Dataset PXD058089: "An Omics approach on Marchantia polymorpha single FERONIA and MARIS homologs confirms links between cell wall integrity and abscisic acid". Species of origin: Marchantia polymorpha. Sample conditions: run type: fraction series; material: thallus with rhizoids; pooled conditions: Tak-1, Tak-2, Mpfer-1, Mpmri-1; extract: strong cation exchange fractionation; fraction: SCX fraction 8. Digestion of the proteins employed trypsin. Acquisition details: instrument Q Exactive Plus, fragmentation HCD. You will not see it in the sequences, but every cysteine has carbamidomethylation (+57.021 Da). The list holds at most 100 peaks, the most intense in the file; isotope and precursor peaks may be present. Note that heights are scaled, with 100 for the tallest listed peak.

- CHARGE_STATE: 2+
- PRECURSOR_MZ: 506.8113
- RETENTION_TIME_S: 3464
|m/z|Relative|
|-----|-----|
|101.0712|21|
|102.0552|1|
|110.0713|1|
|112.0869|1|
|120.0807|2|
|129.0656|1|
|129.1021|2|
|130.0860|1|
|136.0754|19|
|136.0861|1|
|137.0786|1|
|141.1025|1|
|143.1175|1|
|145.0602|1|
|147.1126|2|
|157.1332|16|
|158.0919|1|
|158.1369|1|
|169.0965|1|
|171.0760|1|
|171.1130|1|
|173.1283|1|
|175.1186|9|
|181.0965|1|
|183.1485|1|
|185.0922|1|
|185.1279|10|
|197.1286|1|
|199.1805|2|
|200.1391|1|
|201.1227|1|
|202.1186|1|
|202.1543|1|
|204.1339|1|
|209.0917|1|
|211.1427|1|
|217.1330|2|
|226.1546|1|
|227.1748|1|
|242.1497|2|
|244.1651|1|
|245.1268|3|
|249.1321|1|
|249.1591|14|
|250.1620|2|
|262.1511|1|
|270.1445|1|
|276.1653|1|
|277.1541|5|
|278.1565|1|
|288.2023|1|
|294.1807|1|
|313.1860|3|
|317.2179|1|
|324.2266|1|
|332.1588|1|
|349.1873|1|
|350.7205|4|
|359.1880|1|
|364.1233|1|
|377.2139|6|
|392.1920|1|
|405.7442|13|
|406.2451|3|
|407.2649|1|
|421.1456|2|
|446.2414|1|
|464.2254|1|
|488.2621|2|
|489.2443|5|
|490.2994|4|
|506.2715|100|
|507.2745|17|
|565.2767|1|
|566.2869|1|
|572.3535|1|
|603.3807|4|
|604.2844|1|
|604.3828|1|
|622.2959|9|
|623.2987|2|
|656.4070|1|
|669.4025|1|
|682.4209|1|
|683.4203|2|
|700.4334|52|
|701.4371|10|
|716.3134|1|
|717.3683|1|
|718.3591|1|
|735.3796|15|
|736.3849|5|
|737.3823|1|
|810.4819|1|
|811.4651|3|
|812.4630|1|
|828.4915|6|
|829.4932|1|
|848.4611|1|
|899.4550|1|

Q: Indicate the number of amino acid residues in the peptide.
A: 9 residues.

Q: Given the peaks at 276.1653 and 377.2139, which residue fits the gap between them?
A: The distance between the peaks is 101.0486, which fits the residue mass of threonine (T), 101.0477.

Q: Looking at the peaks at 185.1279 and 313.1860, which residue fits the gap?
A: The gap comes to 128.0581. The residue that fits is glutamine (Q), residue mass 128.0586.

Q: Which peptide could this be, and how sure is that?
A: ALQPLLTTR, confident

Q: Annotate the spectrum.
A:
101.0712  Q immonium
112.0869  R-17 immonium
157.1332  a2
158.0919  y1-17
158.1369  a2 M+1
175.1186  y1
183.1485  PL-28 internal
185.1279  b2
199.1805  LL-28 internal
211.1427  PL internal
227.1748  LL internal
242.1497  LQ internal
276.1653  y2
313.1860  b3
324.2266  PLL internal
350.7205  y6^2+
377.2139  y3
405.7442  y7-18^2+
406.2451  y7-18^2+ M+1
490.2994  y4
603.3807  y5
604.3828  y5 M+1
682.4209  y6-18
700.4334  y6
701.4371  y6 M+1
810.4819  y7-18
811.4651  y7-17
812.4630  y7-17 M+1
828.4915  y7
829.4932  y7 M+1

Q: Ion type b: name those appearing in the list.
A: b2 and b3.

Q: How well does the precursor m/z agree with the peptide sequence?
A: From the calculated m/z, 506.8111, an error of +0.4 ppm follows.